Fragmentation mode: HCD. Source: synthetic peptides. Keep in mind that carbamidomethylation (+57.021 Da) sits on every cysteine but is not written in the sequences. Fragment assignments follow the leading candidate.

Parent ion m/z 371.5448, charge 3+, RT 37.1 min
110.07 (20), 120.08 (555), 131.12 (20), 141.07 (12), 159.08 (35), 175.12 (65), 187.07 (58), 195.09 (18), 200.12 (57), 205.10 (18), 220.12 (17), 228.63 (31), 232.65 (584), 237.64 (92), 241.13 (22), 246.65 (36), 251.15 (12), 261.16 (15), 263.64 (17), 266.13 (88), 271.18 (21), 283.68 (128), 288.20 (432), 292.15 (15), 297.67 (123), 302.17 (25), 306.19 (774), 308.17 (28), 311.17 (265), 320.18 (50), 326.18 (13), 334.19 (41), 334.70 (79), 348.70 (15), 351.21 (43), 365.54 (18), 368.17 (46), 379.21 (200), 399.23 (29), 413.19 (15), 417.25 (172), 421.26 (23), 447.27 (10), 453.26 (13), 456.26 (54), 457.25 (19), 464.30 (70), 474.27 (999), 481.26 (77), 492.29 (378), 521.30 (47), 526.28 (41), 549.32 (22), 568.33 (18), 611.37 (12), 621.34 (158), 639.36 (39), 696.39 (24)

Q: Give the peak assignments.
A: 175.12 y1 +R; 288.20 y2 +L; 417.25 y3 +E; 474.27 y4 +G; 237.64 y4 2+; 621.34 y5 +F; 311.17 y5 2+; 521.30 y9 2+; 266.13 b3 +AGH; 379.21 b4 +L; 492.29 b5 +L; 246.65 b5 2+; 639.36 b6 +F; 320.18 b6 2+; 696.39 b7 +G; 348.70 b7 2+; 271.18 y2-NH3; 200.12 y3-H2O 2+; 456.26 y4-H2O; 228.63 y4-H2O 2+; 302.17 y5-H2O 2+; 351.21 a4; 464.30 a5; 611.37 a6; 365.54 precursor-H2O 3+; 159.08 internal-GE-CO; 187.07 internal-GE; 195.09 internal-GH; 205.10 internal-FG; 251.15 internal-HL; 261.16 internal-LF; 308.17 internal-GHL; 421.26 internal-GHLL; 110.07 H immonium; 120.08 F immonium

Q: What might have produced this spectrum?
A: AGHLLFGELR [99%]

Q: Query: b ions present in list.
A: b3, b4, b5, b6 and b7.

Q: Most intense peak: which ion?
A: That's y4 at m/z 474.27, in other words the last 4 residues (GELR), charge 1+.